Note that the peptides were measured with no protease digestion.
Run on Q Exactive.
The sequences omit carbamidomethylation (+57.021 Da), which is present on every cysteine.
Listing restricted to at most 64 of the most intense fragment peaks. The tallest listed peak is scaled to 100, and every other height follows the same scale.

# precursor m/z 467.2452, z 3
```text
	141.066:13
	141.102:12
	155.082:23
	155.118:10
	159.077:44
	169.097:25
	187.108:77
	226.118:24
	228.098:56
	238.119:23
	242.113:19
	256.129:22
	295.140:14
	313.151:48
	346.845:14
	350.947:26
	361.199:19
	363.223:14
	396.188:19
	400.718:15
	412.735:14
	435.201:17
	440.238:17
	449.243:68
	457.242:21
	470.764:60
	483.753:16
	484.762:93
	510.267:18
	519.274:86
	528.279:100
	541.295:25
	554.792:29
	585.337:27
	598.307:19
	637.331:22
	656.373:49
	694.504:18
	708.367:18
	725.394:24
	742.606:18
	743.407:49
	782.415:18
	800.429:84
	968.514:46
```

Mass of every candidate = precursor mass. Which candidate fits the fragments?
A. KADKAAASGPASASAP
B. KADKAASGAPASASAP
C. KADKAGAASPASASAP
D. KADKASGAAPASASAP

Option A, KADKAAASGPASASAP.

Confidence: almost certain
Ion assignments: 141.066 internal AS-H2O | 155.082 internal GP | 159.077 internal AS | 169.097 y2-H2O | 187.108 y2 | 226.118 internal GPA | 242.113 internal SGP | 256.129 y3-H2O | 313.151 internal ASGP | 400.718 b9++ | 440.238 b10-H2O++ | 449.243 b10++ | 484.762 b11++ | 519.274 b12-H2O++ | 528.279 b12++ | 554.792 b13-H2O++ | 585.337 b6 | 598.307 b14-H2O++ | 656.373 b7 | 725.394 b8-H2O | 743.407 b8 | 782.415 b9-H2O | 800.429 b9 | 968.514 b11